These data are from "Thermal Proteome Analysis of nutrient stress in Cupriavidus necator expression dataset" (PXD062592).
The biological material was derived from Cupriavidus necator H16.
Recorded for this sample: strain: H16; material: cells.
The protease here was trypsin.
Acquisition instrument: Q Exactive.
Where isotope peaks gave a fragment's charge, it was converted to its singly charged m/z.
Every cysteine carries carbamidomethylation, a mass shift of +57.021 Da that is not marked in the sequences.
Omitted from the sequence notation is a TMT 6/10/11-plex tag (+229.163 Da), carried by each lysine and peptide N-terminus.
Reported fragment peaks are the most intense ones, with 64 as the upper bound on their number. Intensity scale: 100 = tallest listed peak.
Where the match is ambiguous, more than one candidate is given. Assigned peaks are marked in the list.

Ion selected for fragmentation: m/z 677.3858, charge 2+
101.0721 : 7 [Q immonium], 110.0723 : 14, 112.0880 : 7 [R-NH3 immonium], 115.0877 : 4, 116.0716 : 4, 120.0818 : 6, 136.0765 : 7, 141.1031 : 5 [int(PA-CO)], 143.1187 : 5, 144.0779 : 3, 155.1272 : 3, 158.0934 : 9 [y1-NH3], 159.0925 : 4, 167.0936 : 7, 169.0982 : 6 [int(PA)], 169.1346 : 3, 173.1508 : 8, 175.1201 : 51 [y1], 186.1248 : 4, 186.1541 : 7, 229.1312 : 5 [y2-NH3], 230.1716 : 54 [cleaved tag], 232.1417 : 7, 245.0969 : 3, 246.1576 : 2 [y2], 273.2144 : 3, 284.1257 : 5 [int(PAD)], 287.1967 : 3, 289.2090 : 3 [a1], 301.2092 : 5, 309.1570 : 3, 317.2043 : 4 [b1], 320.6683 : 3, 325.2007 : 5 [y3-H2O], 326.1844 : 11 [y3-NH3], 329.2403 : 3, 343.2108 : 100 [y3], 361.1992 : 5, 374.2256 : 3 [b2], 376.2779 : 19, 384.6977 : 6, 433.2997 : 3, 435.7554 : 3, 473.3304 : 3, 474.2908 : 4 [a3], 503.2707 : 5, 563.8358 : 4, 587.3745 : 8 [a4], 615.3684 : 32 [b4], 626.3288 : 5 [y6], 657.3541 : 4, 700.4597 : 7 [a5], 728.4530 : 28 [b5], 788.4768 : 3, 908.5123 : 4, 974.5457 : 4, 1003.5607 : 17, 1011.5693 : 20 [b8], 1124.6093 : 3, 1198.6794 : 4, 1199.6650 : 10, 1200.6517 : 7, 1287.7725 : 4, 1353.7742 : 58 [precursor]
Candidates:
#1 SGQLIPADPAR (confident)
Modifications: only the fixed ones; Molecular formula: C56[13C]4H101N16[15N]O18; Monoisotopic mass: 1352.7615 Da; Precursor mass error: -3.3 ppm; Backbone bonds with an ion: 7 of 10; Protein: Glutathione S-transferase (H16_B0571, Q0K3Q6); Location: 101-111; Taxon: Cupriavidus necator